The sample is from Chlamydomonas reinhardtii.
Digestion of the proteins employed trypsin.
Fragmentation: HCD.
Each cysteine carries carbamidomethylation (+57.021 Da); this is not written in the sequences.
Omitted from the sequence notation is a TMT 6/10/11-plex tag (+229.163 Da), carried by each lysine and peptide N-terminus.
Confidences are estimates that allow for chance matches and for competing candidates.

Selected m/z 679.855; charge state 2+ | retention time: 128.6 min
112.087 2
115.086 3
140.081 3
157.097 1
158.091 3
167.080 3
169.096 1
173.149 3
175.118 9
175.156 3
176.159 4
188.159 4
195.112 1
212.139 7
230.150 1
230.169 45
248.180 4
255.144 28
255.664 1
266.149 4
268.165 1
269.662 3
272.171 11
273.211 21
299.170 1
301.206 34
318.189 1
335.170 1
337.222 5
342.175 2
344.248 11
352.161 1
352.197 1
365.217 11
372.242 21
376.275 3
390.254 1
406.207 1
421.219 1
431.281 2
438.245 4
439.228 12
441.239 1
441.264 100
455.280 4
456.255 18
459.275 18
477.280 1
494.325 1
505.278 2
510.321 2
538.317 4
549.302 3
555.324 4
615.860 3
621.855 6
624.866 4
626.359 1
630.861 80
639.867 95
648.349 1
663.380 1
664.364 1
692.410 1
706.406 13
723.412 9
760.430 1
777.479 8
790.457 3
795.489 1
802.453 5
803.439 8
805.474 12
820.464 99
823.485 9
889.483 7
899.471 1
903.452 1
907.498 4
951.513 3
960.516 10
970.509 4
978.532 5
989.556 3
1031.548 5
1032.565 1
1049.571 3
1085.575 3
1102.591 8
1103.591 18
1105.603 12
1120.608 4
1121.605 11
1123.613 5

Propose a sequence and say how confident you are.
AAS[+79.9663]PPAVPSPR 99%

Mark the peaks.
175.118 is y1, 272.171 is y2, 456.255 is y4, 555.324 is y5, 626.359 is y6, 723.412 is y7, 820.464 is y8, 301.206 is b1, 372.242 is b2, 903.452 is b7, 158.091 is y1-17, 255.144 is y2-17, 342.175 is y3-17, 438.245 is y4-18, 439.228 is y4-17, 802.453 is y8-18, 803.439 is y8-17, 889.483 is y9-98, 960.516 is y10-98, 441.264 is b3-98, 538.317 is b4-98, 706.406 is b6-98, 805.474 is b7-98, 989.556 is b9-98, 273.211 is a1, 344.248 is a2, 630.861 is precursor-98^2, 169.096 is int(PA), 195.112 is int(PP), 266.149 is int(PPA), 268.165 is int(PAV), 365.217 is int(PPAV), 549.302 is int(PPAVPS), 112.087 is immonium R-17, 230.169 is intact tag

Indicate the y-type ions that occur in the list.
y1, y2, y4, y5, y6, y7 and y8.

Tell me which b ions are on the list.
b1, b2 and b7.

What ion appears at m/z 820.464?
Ion y8 is the peak at m/z 820.464: the last 8 residues (PPAVPSPR), charge 1+.